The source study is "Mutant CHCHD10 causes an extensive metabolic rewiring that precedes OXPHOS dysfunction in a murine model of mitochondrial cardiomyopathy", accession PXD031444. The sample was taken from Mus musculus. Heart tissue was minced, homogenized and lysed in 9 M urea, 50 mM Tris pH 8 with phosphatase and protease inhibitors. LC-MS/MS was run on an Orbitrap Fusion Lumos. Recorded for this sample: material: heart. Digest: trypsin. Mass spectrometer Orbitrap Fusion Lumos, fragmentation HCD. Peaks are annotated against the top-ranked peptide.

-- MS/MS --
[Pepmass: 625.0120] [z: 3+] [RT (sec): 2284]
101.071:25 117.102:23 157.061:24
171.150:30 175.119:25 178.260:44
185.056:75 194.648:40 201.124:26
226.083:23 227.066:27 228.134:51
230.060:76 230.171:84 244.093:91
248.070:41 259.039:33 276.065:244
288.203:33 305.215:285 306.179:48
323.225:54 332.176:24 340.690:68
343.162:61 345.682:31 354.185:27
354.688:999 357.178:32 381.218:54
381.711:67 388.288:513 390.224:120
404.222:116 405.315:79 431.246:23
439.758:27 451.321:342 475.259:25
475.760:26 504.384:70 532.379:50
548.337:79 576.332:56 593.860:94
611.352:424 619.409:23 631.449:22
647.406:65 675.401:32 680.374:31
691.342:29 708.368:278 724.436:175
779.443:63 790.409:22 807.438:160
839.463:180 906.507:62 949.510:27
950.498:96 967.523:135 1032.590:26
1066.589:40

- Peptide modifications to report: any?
  Yes. What should be reported: carbamidomethylation on C1, a TMTpro tag on K3, carbamidomethylation on C9 and a TMTpro tag on K10.

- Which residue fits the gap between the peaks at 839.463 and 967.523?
  gap=128.060; residue=glutamine (Q); residue mass=128.059

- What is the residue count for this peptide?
  A total of 10 residues.

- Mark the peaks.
  b3++ = 354.688, y2 = 611.352, y1 = 451.321, whole tag = 305.215, b3 = 708.368, b2 = 276.065, y4 = 839.463, y3 = 724.436, b4 = 807.438, y5 = 967.523, b4++ = 404.222, y5-NH3 = 950.498, int QD = 244.093, int DK(tmtpro) = 548.337, int K(tmtpro)V-CO = 504.384, int DK(tmtpro)V = 647.406, a4 = 779.443, b5 = 906.507, int VQD = 343.162, int VQ = 228.134, int K(tmtpro)V = 532.379, y2++ = 306.179, a2 = 248.070, y6 = 1066.589, int QDL = 357.178, b3-H2O++ = 345.682, a3 = 680.374, b3-NH3 = 691.342, y5-H2O = 949.510, y5-H2O++ 13C = 475.760, y5-H2O++ = 475.259, imm Q = 101.071, b4-NH3 = 790.409, int K(tmtpro)VV = 631.449

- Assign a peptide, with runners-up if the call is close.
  {"C(cam)DK(tmtpro)VVQDLC(cam)K(tmtpro)": "99%"}

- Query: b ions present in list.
  b2, b3, b4 and b5.